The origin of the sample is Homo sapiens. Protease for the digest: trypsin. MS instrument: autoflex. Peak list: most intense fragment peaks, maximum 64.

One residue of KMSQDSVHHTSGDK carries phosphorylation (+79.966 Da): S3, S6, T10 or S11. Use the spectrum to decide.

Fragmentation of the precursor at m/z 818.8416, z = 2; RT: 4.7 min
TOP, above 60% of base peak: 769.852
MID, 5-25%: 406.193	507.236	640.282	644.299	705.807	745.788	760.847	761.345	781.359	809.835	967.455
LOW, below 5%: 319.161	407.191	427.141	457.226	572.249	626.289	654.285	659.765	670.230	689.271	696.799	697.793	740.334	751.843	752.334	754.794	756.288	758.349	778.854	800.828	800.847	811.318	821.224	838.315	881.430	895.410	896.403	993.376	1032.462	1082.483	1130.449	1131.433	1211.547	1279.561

Agreement with b5 at 670.230, y9 at 967.455 and y10 at 1082.483 is found for S3 but not for S6. When tested against y6 at 644.299, y7 at 781.359 and y9 at 967.455, the placement at S3 holds and the placement at T10 does not. ion(s): y6 at 644.299, y7 at 781.359 and y9 at 967.455 | fits: S3 | does not fit: S11. With the modification at S3, the peptide reads KMS[Phospho]QDSVHHTSGDK.

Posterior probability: 99%
Assigned peaks:
| m/z | ion |
|---|---|
| 319.16 | y3 |
| 406.19 | y4 |
| 427.14 | b3 |
| 457.23 | b4-H3PO4 |
| 507.24 | y5 |
| 572.25 | b5-H3PO4 |
| 626.29 | y6-H2O |
| 640.28 | y12-H3PO4^2 |
| 644.30 | y6 |
| 659.77 | b11^2 |
| 670.23 | b5 |
| 689.27 | y12^2 |
| 696.80 | b13-H3PO4^2 |
| 705.81 | y13-H3PO4^2 |
| 745.79 | b13^2 |
| 754.79 | y13^2 |
| 758.35 | b7-H3PO4 |
| 769.85 | precursor-H3PO4^2 |
| 781.36 | y7 |
| 809.84 | precursor-H2O^2 |
| 838.32 | b7-H2O |
| 895.41 | b8-H3PO4 |
| 967.46 | y9 |
| 993.38 | b8 |
| 1032.46 | b9-H3PO4 |
| 1082.48 | y10 |
| 1130.45 | b9 |
| 1279.56 | y12-H3PO4 |